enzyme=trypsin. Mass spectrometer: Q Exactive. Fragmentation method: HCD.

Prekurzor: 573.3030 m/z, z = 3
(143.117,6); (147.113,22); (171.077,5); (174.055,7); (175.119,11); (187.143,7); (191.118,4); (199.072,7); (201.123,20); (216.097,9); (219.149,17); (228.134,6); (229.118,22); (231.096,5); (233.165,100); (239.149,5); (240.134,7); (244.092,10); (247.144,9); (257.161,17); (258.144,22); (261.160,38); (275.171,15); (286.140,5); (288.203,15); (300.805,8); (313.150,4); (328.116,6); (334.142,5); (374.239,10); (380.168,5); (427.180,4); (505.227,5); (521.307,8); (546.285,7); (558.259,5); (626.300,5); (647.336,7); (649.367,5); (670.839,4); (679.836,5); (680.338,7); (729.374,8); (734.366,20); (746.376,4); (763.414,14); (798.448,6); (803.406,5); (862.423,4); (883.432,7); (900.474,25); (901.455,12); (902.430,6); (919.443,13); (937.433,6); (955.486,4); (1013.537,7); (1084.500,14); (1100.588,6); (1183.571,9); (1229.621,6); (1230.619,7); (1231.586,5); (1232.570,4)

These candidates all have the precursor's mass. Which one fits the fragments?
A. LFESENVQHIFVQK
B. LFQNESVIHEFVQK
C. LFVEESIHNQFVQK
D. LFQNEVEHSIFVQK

(C)
Matched b and y ions: 7 for A, 6 for B, 14 for C and 7 for D.

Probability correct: 0.99
Fragment annotation:
mz,ion
147.11,y_1
201.12,int. SI
219.15,int. FV-CO
228.13,int. VQ
229.12,int. VE
233.17,a_2
247.14,int. FV
257.16,y_2-H2O
258.14,y_2-NH3
261.16,b_2
275.17,y_2
374.24,y_3
380.17,int. HNQ
505.23,int. FVEE
521.31,y_4
649.37,y_5
670.84,y_11-H2O++
679.84,y_11++
680.34,y_11++ isotope
729.37,y_12++
746.38,y_6-NH3
763.41,y_6
883.43,y_7-NH3
900.47,y_7
955.49,b_8
1013.54,y_8
1100.59,y_9
1229.62,y_10
1230.62,y_10 isotope